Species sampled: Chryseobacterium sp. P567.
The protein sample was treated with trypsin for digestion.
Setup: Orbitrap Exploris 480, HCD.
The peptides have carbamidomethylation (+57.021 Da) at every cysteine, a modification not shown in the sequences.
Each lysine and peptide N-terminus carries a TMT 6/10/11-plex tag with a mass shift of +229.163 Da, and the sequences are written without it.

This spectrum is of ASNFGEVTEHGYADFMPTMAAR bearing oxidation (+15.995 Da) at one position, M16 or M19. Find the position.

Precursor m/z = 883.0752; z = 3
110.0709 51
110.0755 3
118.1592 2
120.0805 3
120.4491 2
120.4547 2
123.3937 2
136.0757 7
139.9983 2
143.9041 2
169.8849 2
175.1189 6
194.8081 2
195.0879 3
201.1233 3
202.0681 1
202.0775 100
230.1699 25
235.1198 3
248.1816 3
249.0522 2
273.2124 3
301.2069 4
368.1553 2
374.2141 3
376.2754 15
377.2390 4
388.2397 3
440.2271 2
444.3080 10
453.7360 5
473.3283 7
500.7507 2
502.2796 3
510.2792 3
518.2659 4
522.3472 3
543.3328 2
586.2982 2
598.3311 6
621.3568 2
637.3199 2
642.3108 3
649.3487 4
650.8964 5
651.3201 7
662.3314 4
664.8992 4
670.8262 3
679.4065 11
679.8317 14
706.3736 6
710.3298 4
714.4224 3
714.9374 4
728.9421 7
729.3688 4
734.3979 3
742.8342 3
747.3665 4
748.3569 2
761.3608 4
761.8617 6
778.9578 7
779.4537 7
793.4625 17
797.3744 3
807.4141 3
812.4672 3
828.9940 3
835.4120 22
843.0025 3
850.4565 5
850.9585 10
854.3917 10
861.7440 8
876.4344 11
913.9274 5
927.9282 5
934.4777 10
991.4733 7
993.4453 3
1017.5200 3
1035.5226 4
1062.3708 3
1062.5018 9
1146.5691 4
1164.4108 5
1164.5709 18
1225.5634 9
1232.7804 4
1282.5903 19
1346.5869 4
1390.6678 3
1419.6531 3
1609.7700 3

M19 fits y6 at 662.3314 and b16^2 at 993.4453; the alternative, M16, fails to. The peptide is ASNFGEVTEHGYADFMPTM(+15.99)AAR, with the modification on M19.

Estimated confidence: confident
Annotated peaks:
y1 175.1189
y6 662.3314
y12 1346.5869
b1 301.2069
b2 388.2397
b3 502.2796
b4 649.3487
b5 706.3736
b6 835.4120
b7 934.4777
b8 1035.5226
b9 1164.5709
b10^2 651.3201
b11^2 679.8317
b12^2 761.3608
b14^2 854.3917
b15^2 927.9282
b16^2 993.4453
y6-CH4SO 598.3311
y7-CH4SO 729.3688
y8-CH4SO 876.4344
y10-CH4SO 1062.5018
y11-CH4SO 1225.5634
y12-CH4SO 1282.5903
y13-CH4SO 1419.6531
b8-H2O 1017.5200
b9-H2O 1146.5691
b10-H2O^2 642.3108
b11-H2O^2 670.8262
a1 273.2124
a4 621.3568
a6 807.4141
precursor-CH4SO^3 861.7440
TEH internal 368.1553
H immonium 110.0709
F immonium 120.0805
Y immonium 136.0757
intact tag 230.1699
b12^2 13C 761.8617